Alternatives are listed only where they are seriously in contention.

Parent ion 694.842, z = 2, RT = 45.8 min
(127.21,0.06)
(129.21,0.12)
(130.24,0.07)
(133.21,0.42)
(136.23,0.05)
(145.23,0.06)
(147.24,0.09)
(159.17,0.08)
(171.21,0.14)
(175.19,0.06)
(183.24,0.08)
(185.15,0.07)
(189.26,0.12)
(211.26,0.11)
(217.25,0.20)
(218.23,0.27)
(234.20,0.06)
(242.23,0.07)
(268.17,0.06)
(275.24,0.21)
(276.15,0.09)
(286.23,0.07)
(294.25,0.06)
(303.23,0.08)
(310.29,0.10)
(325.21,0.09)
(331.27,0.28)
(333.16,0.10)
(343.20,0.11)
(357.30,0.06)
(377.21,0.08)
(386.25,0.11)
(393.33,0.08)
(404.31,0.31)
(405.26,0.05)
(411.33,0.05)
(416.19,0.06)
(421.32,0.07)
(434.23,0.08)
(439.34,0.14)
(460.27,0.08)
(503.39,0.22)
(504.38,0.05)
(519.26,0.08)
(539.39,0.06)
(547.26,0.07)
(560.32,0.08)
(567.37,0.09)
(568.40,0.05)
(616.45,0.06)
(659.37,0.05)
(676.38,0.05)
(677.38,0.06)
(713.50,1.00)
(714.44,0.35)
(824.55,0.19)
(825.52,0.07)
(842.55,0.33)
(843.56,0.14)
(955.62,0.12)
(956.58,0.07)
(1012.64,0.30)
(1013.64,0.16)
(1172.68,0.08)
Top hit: TDC(cam)GLEPLVEGAK, probability 99%
Theoretical neutral mass: 1387.6653 Da; Matched intensity: 61%; Bond coverage: 11 of 12; Protein: Fructose-bisphosphate aldolase, glycosomal (ALD, P07752); Precursor neutral mass: 1387.669 Da; Residues the ladder does not order: T1-D2
Matched peaks:
mz,ion
713.50,y7
714.44,y7 isotope
842.55,y8
404.31,y4
1012.64,y10
218.23,y2
503.39,y5
275.24,y3
217.25,b2
824.55,y8-H2O
1013.64,y10 isotope
843.56,y8 isotope
955.62,y9
189.26,a2
129.21,y1-H2O
386.25,y4-H2O
147.24,y1
434.23,b4
519.26,a5
1172.68,y11
377.21,b3
547.26,b5
956.58,y9 isotope
616.45,y6
357.30,y7^2
416.19,b4-H2O
405.26,y4 isotope
504.38,y5 isotope
676.38,b6

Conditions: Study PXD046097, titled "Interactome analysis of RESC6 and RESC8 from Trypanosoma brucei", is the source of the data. The origin of the sample is Trypanosoma brucei. The study asks how the organizer protein RESC14 shapes protein interactions within the RNA editing substrate binding complex in Trypanosoma brucei mitochondria. RESC6 and RESC8 were TurboID-tagged in a RESC14 RNAi background, biotinylated mitochondrial proteins were pulled down with streptavidin, and the parental 29-13 cells served as the negative control. Sample details: strain: procyclic form 29-13; material: mitochondrial extract; extract: streptavidin pulldown of biotinylated proteins; genotype: RESC8-TurboID, RESC14 RNAi. The peptides result from digestion with trypsin. Mass spectrometer Orbitrap Fusion Lumos, fragmentation HCD. MS2 resolution: low (0.5 m/z tolerance).